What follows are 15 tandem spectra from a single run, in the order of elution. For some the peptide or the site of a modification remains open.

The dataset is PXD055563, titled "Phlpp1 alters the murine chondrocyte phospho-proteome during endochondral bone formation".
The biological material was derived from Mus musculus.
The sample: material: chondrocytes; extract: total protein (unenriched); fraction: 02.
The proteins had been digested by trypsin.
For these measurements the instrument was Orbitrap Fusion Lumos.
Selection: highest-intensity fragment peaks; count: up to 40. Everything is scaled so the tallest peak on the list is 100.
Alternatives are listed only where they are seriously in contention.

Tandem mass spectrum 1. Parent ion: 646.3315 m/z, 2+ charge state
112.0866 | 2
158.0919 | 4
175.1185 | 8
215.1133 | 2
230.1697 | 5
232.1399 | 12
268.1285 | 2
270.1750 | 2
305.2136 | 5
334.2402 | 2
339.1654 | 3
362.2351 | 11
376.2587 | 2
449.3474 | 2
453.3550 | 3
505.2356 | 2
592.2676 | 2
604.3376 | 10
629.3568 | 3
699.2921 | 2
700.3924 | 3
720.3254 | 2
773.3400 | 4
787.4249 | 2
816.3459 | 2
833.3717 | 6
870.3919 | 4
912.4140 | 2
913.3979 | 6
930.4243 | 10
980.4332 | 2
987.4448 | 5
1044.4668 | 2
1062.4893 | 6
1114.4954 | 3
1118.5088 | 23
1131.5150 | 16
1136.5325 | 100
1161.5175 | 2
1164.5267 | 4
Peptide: (+304.21)-GPP(+15.99)GASGSEGR
P(correct): 0.75
Annotated peaks:
  112.0866 immonium R-NH3
  158.0919 y1-NH3
  175.1185 y1
  215.1133 y2-NH3
  232.1399 y2
  268.1285 internal-PP(+15.99)G
  305.2136 tag ion
  334.2402 a1
  339.1654 internal-PP(+15.99)GA
  362.2351 b1
  505.2356 y5
  592.2676 y6
  629.3568 b4
  700.3924 b5
  720.3254 y8
  787.4249 b6
  816.3459 y9-NH3
  833.3717 y9
  912.4140 y10-H2O
  913.3979 y10-NH3
  930.4243 y10

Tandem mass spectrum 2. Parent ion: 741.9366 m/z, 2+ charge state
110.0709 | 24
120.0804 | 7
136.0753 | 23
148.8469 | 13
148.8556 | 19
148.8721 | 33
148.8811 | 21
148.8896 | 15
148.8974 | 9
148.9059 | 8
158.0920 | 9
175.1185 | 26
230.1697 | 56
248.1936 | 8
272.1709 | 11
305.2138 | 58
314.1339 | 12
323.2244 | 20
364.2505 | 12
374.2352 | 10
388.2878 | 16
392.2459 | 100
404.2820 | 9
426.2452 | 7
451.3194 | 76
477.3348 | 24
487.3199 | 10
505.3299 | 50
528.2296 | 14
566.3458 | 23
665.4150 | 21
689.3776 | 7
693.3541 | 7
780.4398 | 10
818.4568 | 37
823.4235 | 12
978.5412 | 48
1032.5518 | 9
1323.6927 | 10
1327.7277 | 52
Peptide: (+304.21)-SLPTDVDK(+304.21)
P(correct): 0.99
Theoretical neutral mass: 1481.8587 Da | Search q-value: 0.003 | Cleavage: one end was not made by the enzyme
Annotated peaks:
  305.2138 tag ion
  314.1339 internal-PTD
  364.2505 a1
  392.2459 b1
  451.3194 y1
  477.3348 a2
  487.3199 b2-H2O
  505.3299 b2
  528.2296 internal-PTDVD
  566.3458 y2
  665.4150 y3
  780.4398 y4
  818.4568 b5
  978.5412 y6
  1032.5518 b7

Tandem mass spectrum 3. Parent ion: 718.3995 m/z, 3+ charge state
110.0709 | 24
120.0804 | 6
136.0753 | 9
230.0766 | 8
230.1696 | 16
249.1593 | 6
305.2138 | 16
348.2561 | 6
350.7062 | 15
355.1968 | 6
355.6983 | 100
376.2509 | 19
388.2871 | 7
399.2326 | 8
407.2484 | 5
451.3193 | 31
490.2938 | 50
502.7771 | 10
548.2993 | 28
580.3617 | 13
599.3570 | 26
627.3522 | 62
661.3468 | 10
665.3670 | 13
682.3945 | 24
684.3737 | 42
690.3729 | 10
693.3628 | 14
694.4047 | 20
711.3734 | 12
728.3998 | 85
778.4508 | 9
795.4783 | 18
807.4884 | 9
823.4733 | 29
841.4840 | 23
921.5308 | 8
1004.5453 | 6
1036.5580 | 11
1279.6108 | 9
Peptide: (+304.21)-ANHTIYIN(+0.98)NLNEK(+304.21)
P(correct): 0.95
Alternative assignments: (+304.21)-ANHTIYINN(+0.98)LNEK(+304.21) (prob. 0.05)
Theoretical neutral mass: 2152.1774 Da | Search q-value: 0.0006
Annotated peaks (first sequence):
  110.0709 immonium H
  136.0753 immonium Y
  230.0766 internal-N(+0.98)N
  305.2138 tag ion
  348.2561 a1
  355.6983 b4-H2O^2
  376.2509 b1
  451.3193 y1
  490.2938 b2
  502.7771 b6^2
  580.3617 y2
  599.3570 a3
  627.3522 b3
  694.4047 y3
  711.3734 b4-NH3
  728.3998 b4
  807.4884 y4
  823.4733 b5-H2O
  841.4840 b5
  921.5308 y5
  1004.5453 b6
  1036.5580 y6

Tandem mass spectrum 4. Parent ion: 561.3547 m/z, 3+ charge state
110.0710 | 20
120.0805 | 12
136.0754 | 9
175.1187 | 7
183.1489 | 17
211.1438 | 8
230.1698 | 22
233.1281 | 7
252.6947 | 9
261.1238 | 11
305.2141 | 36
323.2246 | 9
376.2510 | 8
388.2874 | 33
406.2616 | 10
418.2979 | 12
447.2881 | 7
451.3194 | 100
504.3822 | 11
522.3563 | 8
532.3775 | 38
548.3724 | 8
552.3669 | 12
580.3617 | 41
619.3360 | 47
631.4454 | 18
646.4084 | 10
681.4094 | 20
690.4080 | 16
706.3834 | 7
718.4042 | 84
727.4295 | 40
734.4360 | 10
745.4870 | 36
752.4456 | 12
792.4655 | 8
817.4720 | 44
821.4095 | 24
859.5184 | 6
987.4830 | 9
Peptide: K(+304.21)VVNPLFEK(+304.21)
P(correct): 0.95
Theoretical neutral mass: 1681.0424 Da | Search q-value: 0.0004
Annotated peaks:
  120.0805 immonium F
  305.2141 tag ion
  451.3194 y1
  504.3822 a2
  532.3775 b2
  580.3617 y2
  631.4454 b3
  727.4295 y3
  745.4870 b4

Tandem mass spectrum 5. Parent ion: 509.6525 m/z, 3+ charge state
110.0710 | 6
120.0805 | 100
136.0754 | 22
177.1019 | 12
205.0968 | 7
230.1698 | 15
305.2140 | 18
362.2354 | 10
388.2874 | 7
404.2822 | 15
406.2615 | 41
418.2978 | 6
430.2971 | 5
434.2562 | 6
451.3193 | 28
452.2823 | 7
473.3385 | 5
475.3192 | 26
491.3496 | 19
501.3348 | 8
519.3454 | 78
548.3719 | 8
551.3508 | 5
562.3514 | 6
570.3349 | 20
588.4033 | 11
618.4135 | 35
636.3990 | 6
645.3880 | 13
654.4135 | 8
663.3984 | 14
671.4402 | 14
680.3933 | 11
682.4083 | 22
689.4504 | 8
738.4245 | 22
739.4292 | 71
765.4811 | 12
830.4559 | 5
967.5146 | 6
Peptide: (+304.21)-VAITVPAPQLGR isolated at M+1
P(correct): 0.99
Theoretical neutral mass: 1524.9313 Da | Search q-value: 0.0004
Annotated peaks:
  305.2140 tag ion
  404.2822 b1
  475.3192 b2
  570.3349 y5
  588.4033 b3
  671.4402 b4-H2O
  689.4504 b4
  738.4245 y7
  739.4292 y7 iso1

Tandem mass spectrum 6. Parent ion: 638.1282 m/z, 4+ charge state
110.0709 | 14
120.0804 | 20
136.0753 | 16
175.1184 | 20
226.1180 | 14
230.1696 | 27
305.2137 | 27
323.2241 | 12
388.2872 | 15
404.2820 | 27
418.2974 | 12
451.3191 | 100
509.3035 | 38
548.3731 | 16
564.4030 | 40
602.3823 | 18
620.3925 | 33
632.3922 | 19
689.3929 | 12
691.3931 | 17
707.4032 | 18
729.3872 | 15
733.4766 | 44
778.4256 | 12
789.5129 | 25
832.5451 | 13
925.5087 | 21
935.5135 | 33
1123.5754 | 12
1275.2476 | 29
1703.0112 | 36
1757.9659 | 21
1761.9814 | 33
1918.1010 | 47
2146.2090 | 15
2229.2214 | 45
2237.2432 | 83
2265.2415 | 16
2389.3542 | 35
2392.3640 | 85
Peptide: no reliable match

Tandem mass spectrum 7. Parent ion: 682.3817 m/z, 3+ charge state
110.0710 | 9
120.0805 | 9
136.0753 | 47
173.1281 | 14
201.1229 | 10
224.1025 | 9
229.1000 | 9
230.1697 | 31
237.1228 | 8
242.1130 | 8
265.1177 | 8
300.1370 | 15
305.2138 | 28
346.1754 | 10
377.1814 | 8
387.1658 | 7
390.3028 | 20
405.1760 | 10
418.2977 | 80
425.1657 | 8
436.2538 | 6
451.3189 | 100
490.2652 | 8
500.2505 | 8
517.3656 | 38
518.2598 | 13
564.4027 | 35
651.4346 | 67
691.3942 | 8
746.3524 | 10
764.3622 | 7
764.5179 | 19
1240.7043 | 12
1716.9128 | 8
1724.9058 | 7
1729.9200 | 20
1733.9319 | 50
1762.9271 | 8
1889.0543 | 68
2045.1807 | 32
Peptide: VTYTPMAPGSYLISIK(+304.21)
P(correct): 0.90
Theoretical neutral mass: 2044.1239 Da | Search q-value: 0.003
Annotated peaks:
  136.0753 immonium Y
  173.1281 a2
  201.1229 b2
  224.1025 internal-PGS-H2O
  242.1130 internal-PGS
  300.1370 internal-PMA
  305.2138 tag ion
  346.1754 b3-H2O
  405.1760 internal-PGSY
  451.3189 y1
  518.2598 internal-PGSYL
  564.4027 y2
  651.4346 y3
  746.3524 b7-H2O
  764.3622 b7
  764.5179 y4

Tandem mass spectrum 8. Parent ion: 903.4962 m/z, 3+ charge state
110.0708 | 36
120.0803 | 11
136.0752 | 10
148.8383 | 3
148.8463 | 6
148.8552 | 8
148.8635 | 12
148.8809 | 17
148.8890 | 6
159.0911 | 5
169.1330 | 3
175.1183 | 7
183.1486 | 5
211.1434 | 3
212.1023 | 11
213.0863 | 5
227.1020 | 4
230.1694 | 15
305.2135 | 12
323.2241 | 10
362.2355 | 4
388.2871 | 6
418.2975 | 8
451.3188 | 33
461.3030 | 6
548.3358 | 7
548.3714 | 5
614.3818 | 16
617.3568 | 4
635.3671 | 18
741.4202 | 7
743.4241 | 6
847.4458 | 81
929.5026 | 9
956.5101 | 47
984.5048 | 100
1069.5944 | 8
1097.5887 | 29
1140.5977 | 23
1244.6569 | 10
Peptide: (+304.21)-GVSSPDHIFLPIPNWEYK(+304.21) isolated at M+1
P(correct): 0.99
Theoretical neutral mass: 2706.4667 Da | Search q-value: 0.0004
Annotated peaks:
  110.0708 immonium H
  120.0803 immonium F
  136.0752 immonium Y
  159.0911 immonium W
  183.1486 internal-LP-CO
  211.1434 internal-LP
  212.1023 internal-PN
  213.0863 internal-PD
  305.2135 tag ion
  362.2355 b1
  451.3188 y1
  461.3030 b2
  548.3358 b3
  614.3818 y2
  617.3568 b4-H2O
  635.3671 b4
  743.4241 y3
  847.4458 b6
  929.5026 y4
  956.5101 a7
  984.5048 b7
  1069.5944 a8
  1097.5887 b8
  1140.5977 y6
  1244.6569 b9

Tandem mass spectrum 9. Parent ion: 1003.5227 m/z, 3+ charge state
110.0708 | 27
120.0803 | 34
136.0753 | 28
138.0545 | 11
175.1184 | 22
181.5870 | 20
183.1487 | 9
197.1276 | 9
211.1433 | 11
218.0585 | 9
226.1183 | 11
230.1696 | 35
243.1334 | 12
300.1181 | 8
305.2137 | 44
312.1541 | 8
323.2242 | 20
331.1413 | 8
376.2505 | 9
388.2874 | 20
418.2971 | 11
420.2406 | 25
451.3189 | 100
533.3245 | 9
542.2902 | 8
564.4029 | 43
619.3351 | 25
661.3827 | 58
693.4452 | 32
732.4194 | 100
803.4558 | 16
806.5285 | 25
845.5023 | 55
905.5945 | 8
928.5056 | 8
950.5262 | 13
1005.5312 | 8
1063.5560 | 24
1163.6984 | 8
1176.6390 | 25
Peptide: (+304.21)-DLQAIC(+57.02)GLSC(+57.02)DELSSM(+15.99)VLELK(+304.21) isolated at M+3
P(correct): 0.99
Theoretical neutral mass: 3004.5416 Da | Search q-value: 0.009
Annotated peaks:
  218.0585 internal-C(+57.02)G
  243.1334 internal-EL
  305.2137 tag ion
  331.1413 internal-IC(+57.02)G
  420.2406 b1
  451.3189 y1
  533.3245 b2
  564.4029 y2
  661.3827 b3
  693.4452 y3
  732.4194 b4
  806.5285 y4
  845.5023 b5
  905.5945 y5
  1005.5312 b6

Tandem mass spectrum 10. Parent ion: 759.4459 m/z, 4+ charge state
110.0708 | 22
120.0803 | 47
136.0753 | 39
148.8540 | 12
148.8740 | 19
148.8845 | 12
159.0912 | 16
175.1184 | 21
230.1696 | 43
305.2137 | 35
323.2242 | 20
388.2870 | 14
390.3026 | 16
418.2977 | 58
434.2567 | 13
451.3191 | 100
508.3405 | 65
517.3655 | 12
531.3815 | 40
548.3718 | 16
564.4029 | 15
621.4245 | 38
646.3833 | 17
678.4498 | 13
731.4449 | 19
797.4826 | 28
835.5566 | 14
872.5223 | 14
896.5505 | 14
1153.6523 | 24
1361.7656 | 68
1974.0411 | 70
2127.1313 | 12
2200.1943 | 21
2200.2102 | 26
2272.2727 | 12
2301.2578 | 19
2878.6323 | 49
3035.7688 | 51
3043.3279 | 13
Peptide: (+304.21)-IIFPAAEDK(+304.21)DQDLITIIGK(+304.21) with a sodium ion in place of a proton (+21.982 Da) (unlocalised)
P(correct): 0.90
Annotated peaks:
  120.0803 immonium F
  305.2137 tag ion
  390.3026 a1
  418.2977 b1
  451.3191 y1
  508.3405 y2
  531.3815 b2
  621.4245 y3
  678.4498 b3
  797.4826 b9^2
  835.5566 y5
  1974.0411 b12
  2200.2102 b14
  2301.2578 b15

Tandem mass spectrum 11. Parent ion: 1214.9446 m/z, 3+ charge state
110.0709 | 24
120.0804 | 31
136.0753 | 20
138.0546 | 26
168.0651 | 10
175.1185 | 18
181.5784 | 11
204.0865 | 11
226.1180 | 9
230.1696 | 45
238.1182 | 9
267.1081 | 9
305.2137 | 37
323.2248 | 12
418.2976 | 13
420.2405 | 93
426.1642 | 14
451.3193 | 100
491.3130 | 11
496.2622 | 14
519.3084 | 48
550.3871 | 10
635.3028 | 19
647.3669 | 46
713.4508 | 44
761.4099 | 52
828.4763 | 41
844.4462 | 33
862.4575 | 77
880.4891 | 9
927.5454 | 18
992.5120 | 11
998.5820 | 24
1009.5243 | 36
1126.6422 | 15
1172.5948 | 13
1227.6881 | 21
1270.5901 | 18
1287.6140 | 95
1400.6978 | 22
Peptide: (+304.21)-DVQNTFYDIVAEFGPM(+15.99)EHTQAVDYVK(+304.21) isolated at M+2
P(correct): 0.60
Alternative assignments: (+304.21)-DVQNTFYDIVAEFGP(+15.99)MEHTQAVDYVK(+304.21) isolated at M+2 (prob. 0.20); (+304.21)-DVQNTFYDIVAEFGPMEH(+15.99)TQAVDYVK(+304.21) isolated at M+2 (prob. 0.15)
Annotated peaks (first sequence):
  110.0709 immonium H
  120.0804 immonium F
  136.0753 immonium Y
  267.1081 internal-EH
  305.2137 tag ion
  420.2405 b1
  426.1642 internal-FYD
  451.3193 y1
  491.3130 a2
  519.3084 b2
  550.3871 y2
  647.3669 b3
  713.4508 y3
  761.4099 b4
  828.4763 y4
  844.4462 b5-H2O
  862.4575 b5
  927.5454 y5
  998.5820 y6
  1009.5243 b6
  1126.6422 y7
  1172.5948 b7
  1227.6881 y8
  1270.5901 b8-NH3
  1287.6140 b8
  1400.6978 b9

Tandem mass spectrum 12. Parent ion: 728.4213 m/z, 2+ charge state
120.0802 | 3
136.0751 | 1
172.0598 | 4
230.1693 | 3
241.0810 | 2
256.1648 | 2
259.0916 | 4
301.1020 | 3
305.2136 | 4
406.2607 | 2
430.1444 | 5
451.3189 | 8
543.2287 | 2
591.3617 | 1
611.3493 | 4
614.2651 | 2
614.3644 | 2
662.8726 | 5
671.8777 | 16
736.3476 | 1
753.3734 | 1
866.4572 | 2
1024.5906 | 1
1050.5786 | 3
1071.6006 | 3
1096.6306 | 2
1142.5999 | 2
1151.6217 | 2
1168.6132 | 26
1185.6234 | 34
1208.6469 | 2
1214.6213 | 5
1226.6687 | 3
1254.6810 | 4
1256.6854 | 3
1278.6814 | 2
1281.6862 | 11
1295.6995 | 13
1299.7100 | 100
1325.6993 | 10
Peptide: (+304.21)-TALLNLVGTDL and a sodium ion in place of a proton (+21.982 Da), position not fixed by the fragments
P(correct): 0.40
Annotated peaks:
  305.2136 tag ion
  406.2607 b1
  736.3476 y7-NH3
  753.3734 y7
  866.4572 y8
  1050.5786 y10

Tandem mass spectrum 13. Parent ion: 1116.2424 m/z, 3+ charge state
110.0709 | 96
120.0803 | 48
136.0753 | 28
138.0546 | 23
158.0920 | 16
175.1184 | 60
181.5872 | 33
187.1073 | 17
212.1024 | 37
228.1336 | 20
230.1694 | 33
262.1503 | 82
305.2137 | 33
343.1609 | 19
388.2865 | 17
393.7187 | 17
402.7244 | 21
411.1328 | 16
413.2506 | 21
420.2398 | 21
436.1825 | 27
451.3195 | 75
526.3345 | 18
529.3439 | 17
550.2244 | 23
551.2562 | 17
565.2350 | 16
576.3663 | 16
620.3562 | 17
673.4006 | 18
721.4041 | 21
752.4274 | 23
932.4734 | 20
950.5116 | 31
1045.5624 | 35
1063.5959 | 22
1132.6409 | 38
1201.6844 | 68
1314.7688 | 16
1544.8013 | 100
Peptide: (+304.21)-DLSTTQLC(+57.02)SYLDVPAEDFTNQIALVAR isolated at M+2
P(correct): 0.90
Theoretical neutral mass: 3343.6931 Da | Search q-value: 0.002
Annotated peaks:
  120.0803 immonium F
  136.0753 immonium Y
  158.0920 y1-NH3
  175.1184 y1
  305.2137 tag ion
  411.1328 internal-C(+57.02)SY
  420.2398 b1
  529.3439 y5
  620.3562 b3
  721.4041 b4
  950.5116 b6
  1063.5959 b7
  1132.6409 y10
  1544.8013 y14

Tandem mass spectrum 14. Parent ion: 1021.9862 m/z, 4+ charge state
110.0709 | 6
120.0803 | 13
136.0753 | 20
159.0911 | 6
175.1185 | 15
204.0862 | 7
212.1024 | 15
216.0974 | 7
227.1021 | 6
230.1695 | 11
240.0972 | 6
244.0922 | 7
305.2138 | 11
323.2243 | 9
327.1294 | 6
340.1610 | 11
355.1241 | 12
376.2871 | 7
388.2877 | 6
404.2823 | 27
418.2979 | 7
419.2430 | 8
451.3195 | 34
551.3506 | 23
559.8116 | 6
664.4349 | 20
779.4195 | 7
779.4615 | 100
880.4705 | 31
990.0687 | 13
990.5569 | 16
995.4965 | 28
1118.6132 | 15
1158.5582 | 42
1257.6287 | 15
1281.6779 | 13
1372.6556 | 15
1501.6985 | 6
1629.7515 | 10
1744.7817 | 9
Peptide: (+304.21)-VFLDPNQYQQDMTNTIQN(+0.98)GAEDVYDTFNVIMR
P(correct): 0.85
Theoretical neutral mass: 4083.9155 Da
Annotated peaks:
  120.0803 immonium F
  136.0753 immonium Y
  175.1185 y1
  212.1024 internal-PN
  216.0974 internal-TN
  244.0922 internal-QD
  305.2138 tag ion
  327.1294 internal-DPN
  340.1610 internal-PNQ
  376.2871 a1
  404.2823 b1
  419.2430 y3
  551.3506 b2
  664.4349 b3
  779.4195 y6
  779.4615 b4
  880.4705 y7
  990.5569 b6
  995.4965 y8
  1118.6132 b7
  1158.5582 y9
  1257.6287 y10
  1281.6779 b8
  1372.6556 y11
  1501.6985 y12
  1629.7515 y14
  1744.7817 y15

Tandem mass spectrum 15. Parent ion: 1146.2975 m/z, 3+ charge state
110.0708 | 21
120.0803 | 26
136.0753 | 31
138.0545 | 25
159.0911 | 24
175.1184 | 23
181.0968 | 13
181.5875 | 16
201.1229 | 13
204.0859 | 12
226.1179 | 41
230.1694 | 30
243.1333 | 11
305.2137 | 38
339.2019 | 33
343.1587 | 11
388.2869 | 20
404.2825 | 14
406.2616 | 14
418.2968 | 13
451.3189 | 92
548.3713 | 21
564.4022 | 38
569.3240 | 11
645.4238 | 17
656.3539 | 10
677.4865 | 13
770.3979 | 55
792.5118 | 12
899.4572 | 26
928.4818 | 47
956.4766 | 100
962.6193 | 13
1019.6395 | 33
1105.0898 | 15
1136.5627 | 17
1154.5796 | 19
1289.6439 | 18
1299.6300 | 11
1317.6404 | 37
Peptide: (+304.21)-TYSNWPTYPQLYVSGELIGGLDIIK(+304.21) isolated at M+1
P(correct): 0.99
Theoretical neutral mass: 3434.8623 Da | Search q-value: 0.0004
Annotated peaks:
  136.0753 immonium Y
  159.0911 immonium W
  226.1179 internal-PQ
  243.1333 internal-EL
  305.2137 tag ion
  339.2019 internal-PQL
  343.1587 internal-GGLD
  406.2616 b1
  451.3189 y1
  564.4022 y2
  569.3240 b2
  656.3539 b3
  677.4865 y3
  770.3979 b4
  792.5118 y4
  928.4818 a5
  956.4766 b5
  962.6193 y6
  1019.6395 y7
  1136.5627 b7-H2O
  1154.5796 b7
  1289.6439 a8
  1299.6300 b8-H2O
  1317.6404 b8